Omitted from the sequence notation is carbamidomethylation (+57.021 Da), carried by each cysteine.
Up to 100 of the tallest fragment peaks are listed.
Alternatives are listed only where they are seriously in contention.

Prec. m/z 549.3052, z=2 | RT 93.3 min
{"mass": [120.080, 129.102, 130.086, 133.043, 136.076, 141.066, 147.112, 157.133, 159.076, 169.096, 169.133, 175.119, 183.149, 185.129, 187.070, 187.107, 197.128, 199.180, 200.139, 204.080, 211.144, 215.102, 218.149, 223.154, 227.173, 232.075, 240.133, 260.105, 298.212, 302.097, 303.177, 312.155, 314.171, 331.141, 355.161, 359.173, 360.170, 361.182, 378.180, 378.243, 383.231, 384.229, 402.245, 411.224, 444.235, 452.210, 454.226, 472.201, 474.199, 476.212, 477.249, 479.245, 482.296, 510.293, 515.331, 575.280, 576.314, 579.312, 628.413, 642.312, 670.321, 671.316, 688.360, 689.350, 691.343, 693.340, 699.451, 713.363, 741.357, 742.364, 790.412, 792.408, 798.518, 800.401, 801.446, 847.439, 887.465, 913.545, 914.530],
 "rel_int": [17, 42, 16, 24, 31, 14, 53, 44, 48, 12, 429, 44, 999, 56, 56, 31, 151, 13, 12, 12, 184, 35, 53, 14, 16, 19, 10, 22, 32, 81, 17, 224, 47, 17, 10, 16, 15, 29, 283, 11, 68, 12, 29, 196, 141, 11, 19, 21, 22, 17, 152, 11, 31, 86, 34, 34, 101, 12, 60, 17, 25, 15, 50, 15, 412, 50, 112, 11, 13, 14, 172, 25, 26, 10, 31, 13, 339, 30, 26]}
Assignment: PIPVDVVCAK, probability 99%
Mods: only the fixed ones | Chemical formula: C49H84N12O14S | Calculated mass: 1096.5951 Da | Precursor mass error: +0.7 ppm | Backbone bonds with an ion: 8 of 9 | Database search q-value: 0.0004 | Observed mass: 1096.596 Da | Stretches of unproven order: P1-I2
Assigned peaks: 129.102 (y1-H2O); 130.086 (y1-NH3); 133.043 (immonium C(cam)); 147.112 (y1); 169.133 (internal PV-CO); 183.149 (a2); 187.107 (internal VD-CO); 197.128 (internal PV); 200.139 (y2-H2O); 204.080 (internal CA-CO); 211.144 (b2); 215.102 (internal VD); 218.149 (y2); 232.075 (internal CA); 260.105 (internal VC); 312.155 (internal PVD); 314.171 (internal VDV); 331.141 (internal VCA); 359.173 (internal VVC); 360.170 (y3-H2O); 378.180 (y3); 411.224 (internal PVDV); 444.235 (y8^2); 474.199 (internal DVVC); 477.249 (y4); 510.293 (internal PVDVV); 576.314 (y5); 670.321 (internal PVDVVC); 691.343 (y6); 790.412 (y7); 887.465 (y8)

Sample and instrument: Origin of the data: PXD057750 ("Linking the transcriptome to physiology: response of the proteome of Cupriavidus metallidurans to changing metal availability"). Material from Cupriavidus metallidurans CH34 was analysed. Experimental condition: medium: Tris-buffered mineral salt medium with sodium gluconate. Protease: trypsin. Tandem mass spectra were obtained on Orbitrap Exploris 480 by means of HCD fragmentation.